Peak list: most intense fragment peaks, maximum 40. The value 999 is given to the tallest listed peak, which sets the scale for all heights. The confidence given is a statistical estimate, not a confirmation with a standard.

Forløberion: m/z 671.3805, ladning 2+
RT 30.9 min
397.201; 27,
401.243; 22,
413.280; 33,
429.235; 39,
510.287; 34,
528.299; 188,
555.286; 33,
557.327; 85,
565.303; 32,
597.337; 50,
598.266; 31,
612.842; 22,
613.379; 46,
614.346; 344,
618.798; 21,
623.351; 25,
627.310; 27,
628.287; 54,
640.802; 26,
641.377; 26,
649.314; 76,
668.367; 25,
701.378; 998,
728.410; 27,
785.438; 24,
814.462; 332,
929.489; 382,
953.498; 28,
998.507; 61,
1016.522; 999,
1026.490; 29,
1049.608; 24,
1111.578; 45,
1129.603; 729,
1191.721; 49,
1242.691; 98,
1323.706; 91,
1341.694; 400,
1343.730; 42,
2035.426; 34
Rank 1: VLLSDISGPALEK - confident, 99%
Modified residues: none; Elemental formula: C60H104N14O20; Monoisotopic mass: 1340.7551 Da; Precursor error: -6.5 ppm; Intensity explained: 80%; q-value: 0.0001; Source protein: Uncharacterized protein (PDIGIT_LOCUS12783, A0A9W4XT26); Taxon: Periconia digitata; Precursor neutral mass: 1340.746 Da; Residues the ladder does not order: P9-K13
Fragment assignments: {"413.280": "b4", "429.235": "LLSD internal", "510.287": "b5-H2O", "528.299": "b5", "557.327": "y5", "565.303": "y11^2", "612.842": "y12-H2O^2", "614.346": "y6", "641.377": "b6", "701.378": "y7", "728.410": "b7", "785.438": "b8", "814.462": "y8", "929.489": "y9", "998.507": "y10-H2O", "1016.522": "y10", "1111.578": "y11-H2O", "1129.603": "y11", "1242.691": "y12"}

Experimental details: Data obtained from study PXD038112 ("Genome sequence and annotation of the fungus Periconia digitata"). The biological material was derived from Periconia digitata. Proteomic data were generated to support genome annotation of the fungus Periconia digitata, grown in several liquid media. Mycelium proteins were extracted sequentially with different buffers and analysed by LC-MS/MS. Sample conditions: strain: Y3 (CNCM I-4278); material: mycelium. The proteins had been digested by trypsin. Acquired on timsTOF Pro.